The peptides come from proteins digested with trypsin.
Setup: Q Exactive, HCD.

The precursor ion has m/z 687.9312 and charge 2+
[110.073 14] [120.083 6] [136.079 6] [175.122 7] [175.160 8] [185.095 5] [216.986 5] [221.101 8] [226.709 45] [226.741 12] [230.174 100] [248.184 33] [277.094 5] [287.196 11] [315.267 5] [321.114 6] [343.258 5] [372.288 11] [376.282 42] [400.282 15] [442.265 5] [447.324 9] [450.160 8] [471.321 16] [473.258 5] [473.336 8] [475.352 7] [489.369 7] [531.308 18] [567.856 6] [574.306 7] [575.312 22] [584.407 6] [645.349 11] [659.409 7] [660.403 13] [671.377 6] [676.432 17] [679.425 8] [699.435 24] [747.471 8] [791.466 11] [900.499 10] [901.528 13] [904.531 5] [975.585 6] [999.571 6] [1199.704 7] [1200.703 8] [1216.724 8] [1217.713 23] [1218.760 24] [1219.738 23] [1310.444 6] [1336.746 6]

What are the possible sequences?
(+229.16)-GIALDSNVK(+229.16) (0.99)

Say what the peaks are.
mz,ion
230.174,cleaved tag
376.282,y1
699.435,b5
676.432,y4
471.321,b3
400.282,b2
791.466,y5
287.196,b1
372.288,a2
679.425,parent-NH3 2+
475.352,y2
659.409,y4-NH3
975.585,y7
584.407,b4